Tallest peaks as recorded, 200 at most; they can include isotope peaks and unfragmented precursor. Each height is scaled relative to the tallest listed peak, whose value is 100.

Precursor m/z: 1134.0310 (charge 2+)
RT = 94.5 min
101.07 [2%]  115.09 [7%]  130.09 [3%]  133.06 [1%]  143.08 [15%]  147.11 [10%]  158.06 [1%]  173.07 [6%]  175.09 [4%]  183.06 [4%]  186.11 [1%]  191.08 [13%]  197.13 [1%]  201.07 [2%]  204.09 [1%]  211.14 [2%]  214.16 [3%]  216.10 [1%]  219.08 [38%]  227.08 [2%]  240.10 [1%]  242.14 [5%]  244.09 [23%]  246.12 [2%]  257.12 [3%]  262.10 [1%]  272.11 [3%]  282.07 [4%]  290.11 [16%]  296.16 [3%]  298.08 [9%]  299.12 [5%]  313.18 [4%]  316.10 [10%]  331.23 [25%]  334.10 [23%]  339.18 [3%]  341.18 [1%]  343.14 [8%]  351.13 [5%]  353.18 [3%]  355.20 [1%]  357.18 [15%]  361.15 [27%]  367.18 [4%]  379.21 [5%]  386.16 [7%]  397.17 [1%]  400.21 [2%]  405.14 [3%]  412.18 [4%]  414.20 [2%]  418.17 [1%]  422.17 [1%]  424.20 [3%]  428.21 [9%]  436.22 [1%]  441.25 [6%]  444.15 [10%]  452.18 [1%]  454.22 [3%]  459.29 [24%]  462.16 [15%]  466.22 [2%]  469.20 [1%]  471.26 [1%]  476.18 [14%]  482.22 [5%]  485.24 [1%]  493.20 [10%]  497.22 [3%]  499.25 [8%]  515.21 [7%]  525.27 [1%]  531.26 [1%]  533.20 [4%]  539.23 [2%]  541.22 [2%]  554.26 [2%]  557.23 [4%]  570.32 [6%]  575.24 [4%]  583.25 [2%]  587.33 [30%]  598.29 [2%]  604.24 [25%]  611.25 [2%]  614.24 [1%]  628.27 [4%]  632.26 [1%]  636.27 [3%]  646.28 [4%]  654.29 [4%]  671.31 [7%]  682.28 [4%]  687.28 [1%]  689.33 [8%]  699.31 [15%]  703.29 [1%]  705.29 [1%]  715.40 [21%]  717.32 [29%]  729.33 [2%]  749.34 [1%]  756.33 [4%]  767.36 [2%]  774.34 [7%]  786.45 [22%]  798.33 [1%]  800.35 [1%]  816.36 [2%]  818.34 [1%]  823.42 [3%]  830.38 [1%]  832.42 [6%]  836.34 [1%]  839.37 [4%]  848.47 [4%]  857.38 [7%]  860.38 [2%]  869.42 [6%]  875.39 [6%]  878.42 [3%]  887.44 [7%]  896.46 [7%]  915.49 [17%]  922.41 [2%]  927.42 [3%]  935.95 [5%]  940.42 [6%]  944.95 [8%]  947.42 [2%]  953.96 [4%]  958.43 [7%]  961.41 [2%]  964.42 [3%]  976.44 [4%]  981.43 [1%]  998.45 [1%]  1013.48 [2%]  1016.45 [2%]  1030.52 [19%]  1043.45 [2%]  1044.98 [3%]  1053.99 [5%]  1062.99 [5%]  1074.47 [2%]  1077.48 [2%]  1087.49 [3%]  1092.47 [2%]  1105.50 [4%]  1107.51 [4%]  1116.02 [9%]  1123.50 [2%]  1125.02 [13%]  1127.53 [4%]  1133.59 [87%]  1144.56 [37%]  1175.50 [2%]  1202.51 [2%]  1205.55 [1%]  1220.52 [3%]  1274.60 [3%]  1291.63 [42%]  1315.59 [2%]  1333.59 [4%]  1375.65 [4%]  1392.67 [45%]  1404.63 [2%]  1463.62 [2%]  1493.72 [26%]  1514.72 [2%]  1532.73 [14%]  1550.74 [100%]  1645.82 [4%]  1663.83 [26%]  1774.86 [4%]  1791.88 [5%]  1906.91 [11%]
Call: AAW[+31.9898]DQLGTTFNDEAQQQLAK 0.90
Modifications: dioxidation on W3 | Molecular formula: C97H147N27O36 | Calculated monoisotopic mass: 2266.0502 Da | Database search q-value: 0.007 | Measured neutral mass: 2266.047 Da
Fragment ions: a2 (115.09); y1-NH3 (130.09); b2 (143.08); y1 (147.11); internal-DQ-CO (216.10); internal-DQ (244.09); internal-QQ (257.12); internal-AW[+31.9898] (290.11); y3 (331.23); internal-W[+31.9898]D (334.10); b3-H2O (343.14); internal-DQL (357.18); b3 (361.15); internal-AW[+31.9898]D (405.14); internal-DQLG (414.20); internal-W[+31.9898]DQ (462.16); b4 (476.18); internal-AW[+31.9898]DQ (533.20); internal-W[+31.9898]DQL (575.24); b5 (604.24); a6 (689.33); b6-H2O (699.31); y6 (715.40); b6 (717.32); b7-H2O (756.33); y14-NH3²⁺ (767.36); b7 (774.34); y7 (786.45); y15-H2O²⁺ (823.42); y15²⁺ (832.42); b8-H2O (857.38); b8 (875.39); y16-H2O²⁺ (887.44); y8 (915.49); y17-H2O²⁺ (944.95); y17²⁺ (953.96); b9-H2O (958.43); b9 (976.44); y9-NH3 (1013.48); y9 (1030.52); y18-H2O²⁺ (1053.99); y18²⁺ (1062.99); b10-H2O (1105.50); b10 (1123.50); parent-H2O²⁺ (1125.02); y10-NH3 (1127.53); y10 (1144.56); b11-NH3 (1220.52); y11-NH3 (1274.60); y11 (1291.63); y12-NH3 (1375.65); y12 (1392.67); b13-H2O (1463.62); y13 (1493.72); y14-H2O (1532.73); y14 (1550.74); y15-H2O (1645.82); y15 (1663.83); y16-NH3 (1774.86); y16 (1791.88); y17 (1906.91)

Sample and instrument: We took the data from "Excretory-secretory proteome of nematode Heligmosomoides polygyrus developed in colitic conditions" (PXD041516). The material is from Heligmosomoides polygyrus bakeri. The sample: material: excretory-secretory products; time: L4 stage (6 days post infection). Digest: trypsin. The experiment used LTQ Orbitrap Elite as its mass spectrometer.